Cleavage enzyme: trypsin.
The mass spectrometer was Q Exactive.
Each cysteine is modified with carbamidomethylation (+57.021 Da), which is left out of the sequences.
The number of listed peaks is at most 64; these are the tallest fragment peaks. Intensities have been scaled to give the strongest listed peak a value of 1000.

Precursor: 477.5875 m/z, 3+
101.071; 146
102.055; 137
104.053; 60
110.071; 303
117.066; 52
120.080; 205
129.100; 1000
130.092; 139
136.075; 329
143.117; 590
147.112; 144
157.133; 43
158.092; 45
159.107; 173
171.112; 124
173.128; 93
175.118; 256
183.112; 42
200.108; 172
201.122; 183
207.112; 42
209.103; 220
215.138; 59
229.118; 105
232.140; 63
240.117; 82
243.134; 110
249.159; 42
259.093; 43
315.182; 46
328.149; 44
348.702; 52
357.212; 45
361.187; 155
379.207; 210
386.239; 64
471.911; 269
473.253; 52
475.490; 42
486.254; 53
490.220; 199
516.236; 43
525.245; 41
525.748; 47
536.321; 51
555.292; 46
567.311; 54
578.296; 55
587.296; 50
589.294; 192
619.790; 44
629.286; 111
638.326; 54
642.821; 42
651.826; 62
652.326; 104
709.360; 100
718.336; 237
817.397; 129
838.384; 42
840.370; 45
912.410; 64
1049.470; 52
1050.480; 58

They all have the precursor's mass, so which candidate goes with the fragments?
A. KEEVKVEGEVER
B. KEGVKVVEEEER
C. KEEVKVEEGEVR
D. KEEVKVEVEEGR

Answer: D, KEEVKVEVEEGR. Series b and y, matched ions: 8 for A, 2 for B, 8 for C and 11 for D.

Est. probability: 99%
Identified fragments:
y1	175.118
y2	232.140
y3	361.187
y4	490.220
y5	589.294
y6	718.336
y7	817.397
y8^2+	473.253
y11^2+	651.826
b4	486.254
b6^2+	357.212
y1-NH3	158.092
y10-H2O^2+	578.296
y11-H2O^2+	642.821
b6-NH3^2+	348.702
p-NH3^3+	471.911
immonium E	102.055